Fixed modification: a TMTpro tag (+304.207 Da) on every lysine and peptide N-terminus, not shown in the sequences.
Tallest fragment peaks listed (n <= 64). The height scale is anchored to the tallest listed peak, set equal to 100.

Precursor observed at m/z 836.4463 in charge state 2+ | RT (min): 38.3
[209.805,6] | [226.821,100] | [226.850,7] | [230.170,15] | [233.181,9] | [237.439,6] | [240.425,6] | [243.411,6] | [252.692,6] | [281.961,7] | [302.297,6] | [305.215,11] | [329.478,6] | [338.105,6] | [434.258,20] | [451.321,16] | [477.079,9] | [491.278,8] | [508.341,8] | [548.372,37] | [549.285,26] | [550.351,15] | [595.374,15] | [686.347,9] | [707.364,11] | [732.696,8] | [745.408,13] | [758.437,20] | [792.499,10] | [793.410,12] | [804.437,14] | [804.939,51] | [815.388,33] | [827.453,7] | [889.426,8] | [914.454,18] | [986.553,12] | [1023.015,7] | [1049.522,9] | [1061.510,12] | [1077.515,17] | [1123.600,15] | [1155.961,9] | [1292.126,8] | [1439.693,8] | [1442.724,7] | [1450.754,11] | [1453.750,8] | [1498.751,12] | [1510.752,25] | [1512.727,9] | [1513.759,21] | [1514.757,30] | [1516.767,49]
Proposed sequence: EDHEVYSGK, probability 99%
Modifications: only the fixed ones
Elemental formula: C61[13C]14H116N14[15N]4O24
Mass error: +1.2 ppm
Matched intensity: 28%
Protein match: Copper-containing nitrite reductase (Bd2608, Q6MK08)
Protein positions: 324-332
Organism: Bdellovibrio bacteriovorus
Order taken from the database: none
Marked peaks:
451.321,y1
508.341,y2
595.374,y3
758.437,y4
986.553,y6
1123.600,y7
434.258,b1
549.285,b2
686.347,b3
815.388,b4
914.454,b5
1077.515,b6
1049.522,a6
305.215,whole tag

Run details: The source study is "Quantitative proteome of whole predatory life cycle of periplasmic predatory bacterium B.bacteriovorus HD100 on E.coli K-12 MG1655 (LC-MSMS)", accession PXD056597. Derived from Bdellovibrio bacteriovorus HD100. Sample conditions: strain: HD100 and K-12 MG1655; material: cell pellet; genotype: wild type; medium: Ca/HEPES buffer. The protease used was trypsin. The spectra were recorded on Orbitrap Fusion Lumos.